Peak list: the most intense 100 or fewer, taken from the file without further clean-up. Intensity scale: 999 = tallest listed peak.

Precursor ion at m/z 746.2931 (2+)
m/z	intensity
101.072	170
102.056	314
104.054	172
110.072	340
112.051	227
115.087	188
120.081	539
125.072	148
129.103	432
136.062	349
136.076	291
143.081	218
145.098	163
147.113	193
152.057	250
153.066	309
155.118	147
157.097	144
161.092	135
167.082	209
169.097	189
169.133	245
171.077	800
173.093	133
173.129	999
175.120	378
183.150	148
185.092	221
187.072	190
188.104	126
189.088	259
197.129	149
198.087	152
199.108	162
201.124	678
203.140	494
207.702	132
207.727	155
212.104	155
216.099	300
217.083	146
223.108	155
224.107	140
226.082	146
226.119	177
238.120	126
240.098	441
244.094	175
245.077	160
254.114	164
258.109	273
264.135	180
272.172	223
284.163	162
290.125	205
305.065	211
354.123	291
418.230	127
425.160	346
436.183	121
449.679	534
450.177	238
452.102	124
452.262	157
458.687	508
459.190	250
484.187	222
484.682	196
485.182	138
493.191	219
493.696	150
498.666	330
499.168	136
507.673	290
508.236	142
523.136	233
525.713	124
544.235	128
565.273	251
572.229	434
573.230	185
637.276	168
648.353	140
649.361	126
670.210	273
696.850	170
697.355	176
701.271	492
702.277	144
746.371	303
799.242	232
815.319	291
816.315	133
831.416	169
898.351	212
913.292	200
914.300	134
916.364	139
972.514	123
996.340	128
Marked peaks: 203.140 -> y2+, 305.065 -> b2+, 452.102 -> b3+, 523.136 -> b4+, 670.210 -> b5+, 799.242 -> b6+, 913.292 -> b7+, 507.673 -> b8++, 354.123 -> b3-H3PO4+, 425.160 -> b4-H3PO4+, 572.229 -> b5-H3PO4+, 701.271 -> b6-H3PO4+, 815.319 -> b7-H3PO4+, 916.364 -> b8-H3PO4+, 996.340 -> b8-H2O+, 458.687 -> b8-H3PO4++, 498.666 -> b8-H2O++, 102.056 -> imm. E, 104.054 -> imm. M, 110.072 -> imm. H, 120.081 -> imm. F, 459.190 -> b8-H3PO4++ iso1, 499.168 -> b8-H2O++ iso1, 573.230 -> b5-H3PO4+ iso1, 702.277 -> b6-H3PO4+ iso1, 816.315 -> b7-H3PO4+ iso1, 914.300 -> b7+ iso1
ID: S[Phospho]HM[Oxidation]AFENTSTSIA
Reliability: 99%
Modifications: phosphorylation on S1 and oxidation on M3; Formula: C58H91N16O26PS; Monoisotopic mass: 1490.5749 Da; Error: -2.2 ppm; Intensity explained: 31%; Protein's organism: Neurospora crassa; Specificity: one end was not made by the enzyme

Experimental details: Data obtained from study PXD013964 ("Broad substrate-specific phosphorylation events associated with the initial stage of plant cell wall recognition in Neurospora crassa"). Derived from Neurospora crassa. For digestion, trypsin was used. The instrument in this experiment was Q Exactive.